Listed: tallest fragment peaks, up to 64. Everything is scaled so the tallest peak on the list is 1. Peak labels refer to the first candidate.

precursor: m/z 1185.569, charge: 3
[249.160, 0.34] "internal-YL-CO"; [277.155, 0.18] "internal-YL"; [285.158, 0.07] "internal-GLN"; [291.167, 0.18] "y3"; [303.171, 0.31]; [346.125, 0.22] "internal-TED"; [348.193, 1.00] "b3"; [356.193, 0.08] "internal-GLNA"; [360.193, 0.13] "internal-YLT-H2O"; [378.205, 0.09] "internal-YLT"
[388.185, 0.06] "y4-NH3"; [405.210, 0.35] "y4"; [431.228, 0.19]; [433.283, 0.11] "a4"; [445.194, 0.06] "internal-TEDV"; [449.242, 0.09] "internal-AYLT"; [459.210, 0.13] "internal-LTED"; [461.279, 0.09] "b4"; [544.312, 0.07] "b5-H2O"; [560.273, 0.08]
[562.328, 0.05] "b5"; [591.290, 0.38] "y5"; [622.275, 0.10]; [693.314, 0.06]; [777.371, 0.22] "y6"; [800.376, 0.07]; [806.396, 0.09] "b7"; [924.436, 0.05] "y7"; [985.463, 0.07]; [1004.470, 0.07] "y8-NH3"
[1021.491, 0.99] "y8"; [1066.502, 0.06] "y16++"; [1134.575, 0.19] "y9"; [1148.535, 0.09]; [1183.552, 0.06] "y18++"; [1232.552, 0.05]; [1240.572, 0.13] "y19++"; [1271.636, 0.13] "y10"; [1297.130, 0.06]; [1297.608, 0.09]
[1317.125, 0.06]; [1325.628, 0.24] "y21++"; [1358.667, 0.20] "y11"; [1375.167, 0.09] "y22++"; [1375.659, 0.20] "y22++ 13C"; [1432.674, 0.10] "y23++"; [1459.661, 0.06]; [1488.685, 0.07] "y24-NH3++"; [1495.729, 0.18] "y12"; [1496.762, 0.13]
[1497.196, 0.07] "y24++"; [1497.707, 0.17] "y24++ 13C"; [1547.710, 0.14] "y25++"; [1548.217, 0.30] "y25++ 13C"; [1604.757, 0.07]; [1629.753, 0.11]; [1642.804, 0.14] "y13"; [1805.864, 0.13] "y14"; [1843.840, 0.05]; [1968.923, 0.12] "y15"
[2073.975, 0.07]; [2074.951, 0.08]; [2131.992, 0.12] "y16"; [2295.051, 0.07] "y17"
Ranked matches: {"IAYLTEDVGLNAYYYYFHSHLPFWWNSGK": "very strong"}
Modifications: none; Explained intensity: 82%; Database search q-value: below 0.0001; Neutral mass: 3553.685 Da; Order not fixed by the main ion series: I1-Y3, G9-L10, S27-K29

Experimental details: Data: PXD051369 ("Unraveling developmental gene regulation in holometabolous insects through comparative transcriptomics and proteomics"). This sample is of Bombyx mori origin. The sample: material: whole animal; time: pupa, day 3 post-pupation; stage: pupa. The digest was prepared with trypsin. Instrument = Orbitrap Exploris 480; fragmentation = HCD.